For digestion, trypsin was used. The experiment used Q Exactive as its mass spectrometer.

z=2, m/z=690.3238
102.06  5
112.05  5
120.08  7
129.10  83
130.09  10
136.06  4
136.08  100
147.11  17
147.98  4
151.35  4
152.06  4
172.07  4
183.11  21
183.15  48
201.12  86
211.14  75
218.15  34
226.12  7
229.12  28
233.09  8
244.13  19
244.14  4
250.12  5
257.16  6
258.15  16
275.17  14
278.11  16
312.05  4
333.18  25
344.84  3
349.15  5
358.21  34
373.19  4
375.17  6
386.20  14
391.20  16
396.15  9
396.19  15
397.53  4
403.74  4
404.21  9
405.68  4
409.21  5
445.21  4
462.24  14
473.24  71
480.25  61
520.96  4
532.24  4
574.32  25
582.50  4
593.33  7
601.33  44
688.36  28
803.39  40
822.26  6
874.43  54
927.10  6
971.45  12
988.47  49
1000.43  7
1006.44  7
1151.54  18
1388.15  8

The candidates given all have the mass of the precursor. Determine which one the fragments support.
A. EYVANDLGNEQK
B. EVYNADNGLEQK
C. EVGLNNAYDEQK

B.

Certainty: firm
Assigned peaks:
- 102.06: a1+
- 129.10: y1-H2O+
- 130.09: y1-NH3+
- 136.08: immonium Y
- 147.11: y1+
- 172.07: internal NG
- 201.12: a2+
- 229.12: b2+
- 250.12: internal YN-CO
- 257.16: y2-H2O+
- 258.15: y2-NH3+
- 275.17: y2+
- 278.11: internal YN
- 349.15: internal YNA
- 386.20: y3-H2O+
- 404.21: y3+
- 574.32: y5+
- 688.36: y6+
- 803.39: y7+
- 874.43: y8+
- 971.45: y9-NH3+
- 988.47: y9+
- 1151.54: y10+